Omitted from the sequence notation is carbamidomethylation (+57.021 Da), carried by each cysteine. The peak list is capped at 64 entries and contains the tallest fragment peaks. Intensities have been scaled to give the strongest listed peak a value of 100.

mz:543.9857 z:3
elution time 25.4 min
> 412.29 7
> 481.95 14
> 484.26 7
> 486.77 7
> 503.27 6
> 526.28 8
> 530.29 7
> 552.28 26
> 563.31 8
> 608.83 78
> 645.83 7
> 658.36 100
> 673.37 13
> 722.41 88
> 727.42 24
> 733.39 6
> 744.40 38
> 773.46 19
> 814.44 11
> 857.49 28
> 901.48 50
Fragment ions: 773.46 -> y6; 658.36 -> y12 2+; 722.41 -> y13 2+ +K; 481.95 -> y13 3+; 744.40 -> b8; 857.49 -> b9 +I
Call: VSKESVGGIVICLIR
Confidence in the match: very likely
Alternative assignments: n/a
Matched intensity: 52%; Bond coverage: 4 of 14; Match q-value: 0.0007; Source protein: Nucleic acid-binding, OB-fold-like protein (At1g52950, Q9C926); Neutral mass: 1628.935 Da

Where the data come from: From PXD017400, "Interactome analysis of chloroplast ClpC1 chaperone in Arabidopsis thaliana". Sample species: Arabidopsis thaliana. Protease used: trypsin. Analysis was carried out on Q Exactive.